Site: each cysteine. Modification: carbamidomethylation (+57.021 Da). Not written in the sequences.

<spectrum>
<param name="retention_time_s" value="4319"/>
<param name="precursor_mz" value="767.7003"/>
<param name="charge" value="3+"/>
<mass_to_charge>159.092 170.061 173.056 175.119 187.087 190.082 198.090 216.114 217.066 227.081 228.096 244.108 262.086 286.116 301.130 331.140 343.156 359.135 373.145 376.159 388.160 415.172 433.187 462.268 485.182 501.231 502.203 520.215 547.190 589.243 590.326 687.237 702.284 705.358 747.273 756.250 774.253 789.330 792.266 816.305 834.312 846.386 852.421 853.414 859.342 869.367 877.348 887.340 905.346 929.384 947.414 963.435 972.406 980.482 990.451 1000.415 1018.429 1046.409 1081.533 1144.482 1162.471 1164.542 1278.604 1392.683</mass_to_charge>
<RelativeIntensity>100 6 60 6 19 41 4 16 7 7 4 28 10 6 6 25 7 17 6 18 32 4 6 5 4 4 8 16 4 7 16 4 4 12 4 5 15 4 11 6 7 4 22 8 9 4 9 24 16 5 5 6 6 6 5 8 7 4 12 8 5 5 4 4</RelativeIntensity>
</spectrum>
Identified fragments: y1 +R at 175.119, y4 +SSL at 462.268, y5 +Q at 590.326, y6 +D at 705.358, y7 +F at 852.421, y8 +Q at 980.482, y9 +T at 1081.533, b2 +M[Oxidation]N at 262.086, y12-CH4SO at 1392.683, b2-CH4SO at 198.090
Assignment: M[Oxidation]NLNDIKDLM[Oxidation]TQFDQSSLR
Match confidence: probable, 90%
PTMs: oxidation on M1 and oxidation on M10
Molecular formula: C95H157N27O35S2
Calculated mass: 2300.0777 Da
Precursor neutral mass: 2300.079 Da

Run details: The study covers Streptococcus pneumoniae TIGR4 and Streptococcus pneumoniae D39. The sample: strain: TIGR4; genotype: wild type; material: cell lysate; extract: size-exclusion fractions 4-5, >10 kDa, SDS-PAGE band. Enzymatic digestion was performed using trypsin. Run on Q Exactive HF.